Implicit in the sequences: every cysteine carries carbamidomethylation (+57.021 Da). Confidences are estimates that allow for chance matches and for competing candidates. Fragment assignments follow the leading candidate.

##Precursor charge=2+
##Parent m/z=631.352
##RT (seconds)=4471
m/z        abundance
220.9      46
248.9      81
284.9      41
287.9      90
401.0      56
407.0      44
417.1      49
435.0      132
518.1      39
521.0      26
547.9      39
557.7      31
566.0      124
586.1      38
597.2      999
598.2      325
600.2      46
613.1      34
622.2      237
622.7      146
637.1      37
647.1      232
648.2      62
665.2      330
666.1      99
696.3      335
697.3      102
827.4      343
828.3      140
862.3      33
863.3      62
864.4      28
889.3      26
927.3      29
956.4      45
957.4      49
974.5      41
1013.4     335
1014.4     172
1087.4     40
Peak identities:
- y(3) +IIR, 401.0
- y(5) +PV, 597.2
- y(6) +V, 696.3
- y(7) +M, 827.4
- y(9) +GE, 1013.4
- y(10)++ +T, 557.7
- b(2) +FT, 248.9
- b(4) +GE, 435.0
- b(5) +M, 566.0
- b(6) +V, 665.2
- b(9) +PVI, 974.5
- b(10) +I, 1087.4
- b(3)-H2O, 287.9
- b(4)-H2O, 417.1
- b(5)-H2O, 547.9
- b(6)-H2O, 647.1
- a(2), 220.9
- a(4), 407.0
- a(6), 637.1
- precursor-H2O++, 622.2
- y(5) M+1, 598.2
- b(6)-H2O M+1, 648.2
- b(6) M+1, 666.1
- y(6) M+1, 697.3
- y(7) M+1, 828.3
- y(9) M+1, 1014.4
Candidate peptides:
  FTGEMVPVIIR (0.99)
Formula: C58H96N14O15S
Theoretical neutral mass: 1260.6900 Da
Cleavages seen: 8 of 10

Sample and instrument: Species of origin: Rhizobium cf. leguminosarum. Experimental condition: material: whole cell lysate; treatment: sulfoquinovose. Peptides were generated by digestion with trypsin. The spectra come from LTQ Orbitrap Elite, and fragmentation was by CID. Fragment m/z values are accurate only to about 0.5.